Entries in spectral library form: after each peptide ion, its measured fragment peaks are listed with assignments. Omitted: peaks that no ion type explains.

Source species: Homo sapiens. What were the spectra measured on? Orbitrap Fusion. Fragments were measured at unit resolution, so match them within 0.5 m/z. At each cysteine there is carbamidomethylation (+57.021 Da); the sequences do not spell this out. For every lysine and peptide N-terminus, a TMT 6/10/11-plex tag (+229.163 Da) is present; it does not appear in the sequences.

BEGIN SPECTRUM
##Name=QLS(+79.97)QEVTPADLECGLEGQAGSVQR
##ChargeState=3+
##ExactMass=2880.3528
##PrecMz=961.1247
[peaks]
303.1/0.08 "y2"
402.2/0.08 "y3"
489.2/0.13 "y4"
546.3/0.32 "y5"
547.3/0.06 "y5 isotope"
617.2/0.27 "y6"
618.3/0.11 "y6 isotope"
745.3/0.08 "y7"
802.4/0.43 "y8"
803.4/0.14 "y8 isotope"
894.1/0.54 "y17^2"
910.6/0.06 "b14-H2O^2"
944.3/0.16 "y18^2"
976.1/0.07 "b15^2"
985.4/0.11 "y19-NH3^2 or y19-H2O^2"
994.4/0.42 "b6"
995.4/0.18 "b6 isotope"
997.5/0.06 "b7-H3PO4"
1040.7/0.08 "b16^2"
1077.5/0.34 "b7-H2O"
1084.2/0.07 "b18-H3PO4^2"
1095.4/0.41 "b7"
1096.4/0.26 "b7 isotope"
1101.5/0.11 "y11"
1168.9/1.00 "b19^2"
1197.3/0.09 "b20^2 or y22-H2O^2"
1281.3/0.13 "b22-H2O^2"
1491.6/0.06 "b11"
1620.6/0.08 "b12"
END SPECTRUM
Reliability: very high, 99%

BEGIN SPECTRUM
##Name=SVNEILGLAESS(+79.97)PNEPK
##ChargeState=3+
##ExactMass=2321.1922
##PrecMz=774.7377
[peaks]
376.2/0.07 "y1"
407.3/0.27 "y5^2"
473.2/1.00 "y2"
474.2/0.27 "y2 isotope"
528.4/0.39 "b8^2"
534.4/0.09 "y7^2"
563.9/0.44 "b9^2"
628.5/0.50 "b10^2"
634.3/0.11 "y9^2"
672.1/0.18 "b11^2"
813.4/0.13 "y5"
814.3/0.08 "y5 isotope"
868.4/0.08 "b6-NH3"
885.4/0.10 "b6"
925.7/0.90 "b15^2"
942.4/0.10 "b7"
980.4/0.11 "y6"
981.4/0.08 "y6 isotope"
1055.5/0.16 "b8"
1067.4/0.09 "y7"
1126.5/0.10 "b9"
1255.5/0.08 "b10"
1411.7/0.08 "b12-H3PO4"
END SPECTRUM
Reliability: high, 95%